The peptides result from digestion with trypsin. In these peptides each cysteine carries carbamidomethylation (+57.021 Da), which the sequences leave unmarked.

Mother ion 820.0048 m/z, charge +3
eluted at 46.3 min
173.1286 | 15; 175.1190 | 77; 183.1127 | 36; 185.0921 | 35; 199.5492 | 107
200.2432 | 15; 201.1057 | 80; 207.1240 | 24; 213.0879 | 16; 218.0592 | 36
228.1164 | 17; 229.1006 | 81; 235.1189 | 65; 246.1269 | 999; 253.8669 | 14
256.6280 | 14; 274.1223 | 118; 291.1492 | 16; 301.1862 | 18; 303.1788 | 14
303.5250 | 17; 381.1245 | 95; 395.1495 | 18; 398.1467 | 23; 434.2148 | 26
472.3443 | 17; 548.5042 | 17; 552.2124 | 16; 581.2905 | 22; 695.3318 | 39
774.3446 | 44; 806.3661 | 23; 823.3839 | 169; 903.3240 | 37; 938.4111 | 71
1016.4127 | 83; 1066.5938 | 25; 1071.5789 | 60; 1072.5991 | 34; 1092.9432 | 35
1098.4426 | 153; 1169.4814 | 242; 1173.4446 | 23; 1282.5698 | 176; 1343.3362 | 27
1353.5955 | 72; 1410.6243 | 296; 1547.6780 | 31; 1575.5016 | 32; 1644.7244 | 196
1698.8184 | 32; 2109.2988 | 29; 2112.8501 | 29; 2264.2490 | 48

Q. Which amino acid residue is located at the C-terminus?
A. Arginine, i.e. R.

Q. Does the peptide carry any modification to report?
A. The answer is no.

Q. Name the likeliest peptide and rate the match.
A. CICGYCPHGALACDQNFMQR (0.99)

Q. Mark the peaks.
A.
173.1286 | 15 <n/a>; 175.1190 | 77 <y1>; 183.1127 | 36 <n/a>; 185.0921 | 35 <n/a>; 199.5492 | 107 <n/a>
200.2432 | 15 <n/a>; 201.1057 | 80 <n/a>; 207.1240 | 24 <internal PH-CO>; 213.0879 | 16 <n/a>; 218.0592 | 36 <internal CG>
228.1164 | 17 <n/a>; 229.1006 | 81 <n/a>; 235.1189 | 65 <internal PH>; 246.1269 | 999 <a2>; 253.8669 | 14 <n/a>
256.6280 | 14 <n/a>; 274.1223 | 118 <b2>; 291.1492 | 16 <y4 2+>; 301.1862 | 18 <n/a>; 303.1788 | 14 <y2>
303.5250 | 17 <n/a>; 381.1245 | 95 <internal CGY>; 395.1495 | 18 <internal CPH>; 398.1467 | 23 <n/a>; 434.2148 | 26 <y3>
472.3443 | 17 <n/a>; 548.5042 | 17 <n/a>; 552.2124 | 16 <n/a>; 581.2905 | 22 <y4>; 695.3318 | 39 <y5>
774.3446 | 44 <y13 2+>; 806.3661 | 23 <y6-NH3>; 823.3839 | 169 <y6>; 903.3240 | 37 <n/a>; 938.4111 | 71 <y7>
1016.4127 | 83 <n/a>; 1066.5938 | 25 <n/a>; 1071.5789 | 60 <n/a>; 1072.5991 | 34 <n/a>; 1092.9432 | 35 <y18 2+>
1098.4426 | 153 <y8>; 1169.4814 | 242 <y9>; 1173.4446 | 23 <n/a>; 1282.5698 | 176 <y10>; 1343.3362 | 27 <n/a>
1353.5955 | 72 <y11>; 1410.6243 | 296 <y12>; 1547.6780 | 31 <y13>; 1575.5016 | 32 <n/a>; 1644.7244 | 196 <y14>
1698.8184 | 32 <n/a>; 2109.2988 | 29 <n/a>; 2112.8501 | 29 <n/a>; 2264.2490 | 48 <n/a>

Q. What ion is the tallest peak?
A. m/z 246.1269 is a2: the first 2 residues (CI), charge 1+, minus CO.

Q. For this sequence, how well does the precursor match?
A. Calculation gives m/z 820.0041, hence an error of +0.8 ppm.

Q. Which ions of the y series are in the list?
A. y1, y2, y3, y4, y5, y6, y7, y8, y9, y10, y11, y12, y13, y14 and y18.